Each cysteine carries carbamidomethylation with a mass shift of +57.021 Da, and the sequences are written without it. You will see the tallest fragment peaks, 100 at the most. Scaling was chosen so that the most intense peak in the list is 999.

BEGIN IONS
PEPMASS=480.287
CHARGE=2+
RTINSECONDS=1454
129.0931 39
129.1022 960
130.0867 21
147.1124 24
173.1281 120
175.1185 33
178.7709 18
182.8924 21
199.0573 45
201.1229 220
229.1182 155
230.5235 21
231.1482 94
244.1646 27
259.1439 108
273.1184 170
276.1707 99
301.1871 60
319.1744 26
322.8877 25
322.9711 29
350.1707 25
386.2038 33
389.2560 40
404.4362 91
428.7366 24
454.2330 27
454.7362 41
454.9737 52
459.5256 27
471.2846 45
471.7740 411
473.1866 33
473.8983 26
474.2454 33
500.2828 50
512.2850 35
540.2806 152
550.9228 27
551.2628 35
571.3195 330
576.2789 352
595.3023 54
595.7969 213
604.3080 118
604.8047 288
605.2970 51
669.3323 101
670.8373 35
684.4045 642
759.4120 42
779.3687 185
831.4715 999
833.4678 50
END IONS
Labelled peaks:
mz,ion
129.1022,y1-H2O
130.0867,y1-NH3
147.1124,y1
244.1646,y2
259.1439,b2-NH3
276.1707,b2
301.1871,y3
389.2560,b3
471.2846,p-H2O²⁺
471.7740,p-NH3²⁺
500.2828,y5
571.3195,y6
684.4045,y7
831.4715,y8
Proposed peptide: KFIAAQGPK, probability 0.99
Explained intensity: 55% | Bond coverage: 7 of 8 | Measured neutral mass: 958.559 Da

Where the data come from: Sampled organism(s): Homo sapiens. These are HCD spectra.